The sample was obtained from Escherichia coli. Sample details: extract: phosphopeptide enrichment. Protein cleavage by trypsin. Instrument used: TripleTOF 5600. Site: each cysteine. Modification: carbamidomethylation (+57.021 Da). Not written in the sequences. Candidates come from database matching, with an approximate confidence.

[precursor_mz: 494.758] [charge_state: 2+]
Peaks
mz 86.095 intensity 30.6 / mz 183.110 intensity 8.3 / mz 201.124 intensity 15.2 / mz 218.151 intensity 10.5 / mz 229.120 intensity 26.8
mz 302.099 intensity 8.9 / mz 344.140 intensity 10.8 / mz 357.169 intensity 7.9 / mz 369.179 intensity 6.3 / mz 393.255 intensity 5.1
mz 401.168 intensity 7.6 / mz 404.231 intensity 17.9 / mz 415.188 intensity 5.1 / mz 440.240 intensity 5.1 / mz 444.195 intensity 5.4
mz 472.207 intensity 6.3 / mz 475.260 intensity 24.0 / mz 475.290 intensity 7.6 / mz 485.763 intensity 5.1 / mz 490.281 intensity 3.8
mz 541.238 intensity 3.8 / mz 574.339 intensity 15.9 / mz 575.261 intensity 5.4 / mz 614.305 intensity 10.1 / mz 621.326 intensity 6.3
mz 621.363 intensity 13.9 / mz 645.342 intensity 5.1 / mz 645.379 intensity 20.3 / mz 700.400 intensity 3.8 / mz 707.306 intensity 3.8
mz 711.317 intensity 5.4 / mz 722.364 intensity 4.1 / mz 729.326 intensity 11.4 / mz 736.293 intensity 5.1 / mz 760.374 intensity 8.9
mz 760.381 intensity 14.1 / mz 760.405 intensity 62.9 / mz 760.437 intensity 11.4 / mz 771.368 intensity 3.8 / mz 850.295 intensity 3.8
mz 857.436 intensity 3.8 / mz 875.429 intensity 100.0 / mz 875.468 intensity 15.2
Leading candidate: IDDAVAWAK
Conf.: 0.99
Modifications: none
Calculated mass: 987.5025 Da
Explained intensity: 66%
Bond coverage: 7 of 8
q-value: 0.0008
Species: Escherichia coli
Neutral mass: 987.501 Da
Ions assigned:
- 875.429: y8
- 760.405: y7
- 86.095: imm L/I
- 229.120: b2
- 475.260: y4
- 645.379: y6
- 404.231: y3
- 574.339: y5
- 201.124: a2
- 344.140: b3
- 218.151: y2
- 302.099: int(DDA)
- 401.168: int(DDAV)
- 415.188: b4
- 485.763: precursor-H2O++
- 771.368: b7